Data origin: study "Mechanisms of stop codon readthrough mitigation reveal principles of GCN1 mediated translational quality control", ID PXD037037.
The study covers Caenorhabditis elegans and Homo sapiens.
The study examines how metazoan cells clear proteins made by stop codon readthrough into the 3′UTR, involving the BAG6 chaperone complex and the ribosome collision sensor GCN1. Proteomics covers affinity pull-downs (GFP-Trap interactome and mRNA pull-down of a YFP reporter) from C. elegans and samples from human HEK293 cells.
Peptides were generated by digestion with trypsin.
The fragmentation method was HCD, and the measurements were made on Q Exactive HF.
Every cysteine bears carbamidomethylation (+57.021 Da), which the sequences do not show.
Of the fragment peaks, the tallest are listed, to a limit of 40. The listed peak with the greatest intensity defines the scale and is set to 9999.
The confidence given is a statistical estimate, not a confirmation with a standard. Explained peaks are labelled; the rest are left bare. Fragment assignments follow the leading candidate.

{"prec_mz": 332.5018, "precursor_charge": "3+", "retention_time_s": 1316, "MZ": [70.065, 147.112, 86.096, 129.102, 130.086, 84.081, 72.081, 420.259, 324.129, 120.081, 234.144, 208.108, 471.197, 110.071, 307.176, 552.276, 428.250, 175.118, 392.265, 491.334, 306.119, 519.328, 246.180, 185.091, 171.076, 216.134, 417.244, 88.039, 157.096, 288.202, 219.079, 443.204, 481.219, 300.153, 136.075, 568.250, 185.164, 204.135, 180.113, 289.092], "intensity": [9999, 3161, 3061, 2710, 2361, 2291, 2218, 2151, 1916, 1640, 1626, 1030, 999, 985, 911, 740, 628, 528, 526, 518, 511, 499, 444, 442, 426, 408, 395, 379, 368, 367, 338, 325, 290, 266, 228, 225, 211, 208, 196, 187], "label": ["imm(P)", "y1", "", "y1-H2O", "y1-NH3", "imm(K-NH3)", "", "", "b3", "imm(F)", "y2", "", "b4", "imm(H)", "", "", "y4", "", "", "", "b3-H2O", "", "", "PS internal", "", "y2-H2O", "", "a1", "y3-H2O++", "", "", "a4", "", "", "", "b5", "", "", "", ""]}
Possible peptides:
1. DAHFPPPSK (prob. 0.99)
Modified residues: none
Elemental formula: C46H66N12O13
Matched intensity: 66%
Cleavages seen: 5 of 8
Protein's organism: Homo sapiens